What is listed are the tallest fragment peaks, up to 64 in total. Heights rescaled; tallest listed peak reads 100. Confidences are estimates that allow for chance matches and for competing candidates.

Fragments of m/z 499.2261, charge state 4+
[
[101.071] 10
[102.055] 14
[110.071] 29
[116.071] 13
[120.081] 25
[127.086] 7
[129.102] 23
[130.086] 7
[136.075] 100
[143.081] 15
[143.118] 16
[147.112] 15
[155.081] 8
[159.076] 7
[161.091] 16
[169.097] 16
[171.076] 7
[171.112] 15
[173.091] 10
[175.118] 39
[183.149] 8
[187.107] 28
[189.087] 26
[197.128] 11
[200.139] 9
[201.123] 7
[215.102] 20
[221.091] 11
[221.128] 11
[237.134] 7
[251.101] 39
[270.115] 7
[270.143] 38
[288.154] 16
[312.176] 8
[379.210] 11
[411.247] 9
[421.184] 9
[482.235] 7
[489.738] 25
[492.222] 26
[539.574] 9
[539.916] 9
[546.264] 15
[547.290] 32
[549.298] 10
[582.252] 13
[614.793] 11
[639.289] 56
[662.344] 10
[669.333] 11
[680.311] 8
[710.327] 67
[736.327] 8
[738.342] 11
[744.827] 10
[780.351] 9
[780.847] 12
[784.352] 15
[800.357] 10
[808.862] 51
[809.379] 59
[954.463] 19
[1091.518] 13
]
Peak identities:
- y1, 175.118
- y2, 312.176
- y3, 411.247
- y5, 669.333
- y6, 784.352
- y8, 954.463
- y9, 1091.518
- y9++, 546.264
- y10++, 614.793
- y11++, 680.311
- y12++, 744.827
- y13++, 780.351
- y14++, 808.862
- y14+++, 539.574
- b2, 215.102
- y12-NH3++, 736.327
- y14-NH3++, 800.357
- a2, 187.107
- imm(E), 102.055
- imm(H), 110.071
- imm(Y), 136.075
- y13++ 13C, 780.847
Peptide: VDYGAEMHHGIDEEVHR 0.99
Error: +0.2 ppm | Matched intensity: 38% | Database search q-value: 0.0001

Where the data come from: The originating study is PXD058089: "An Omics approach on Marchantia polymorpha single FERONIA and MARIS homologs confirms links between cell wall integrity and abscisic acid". Sample origin: Marchantia polymorpha. Experimental condition: run type: fraction series; material: thallus with rhizoids; pooled conditions: Tak-1, Tak-2, Mpfer-1, Mpmri-1; extract: strong cation exchange fractionation; fraction: SCX fraction 8. Protein cleavage by trypsin. Tandem mass spectra were obtained on Q Exactive Plus by means of HCD fragmentation.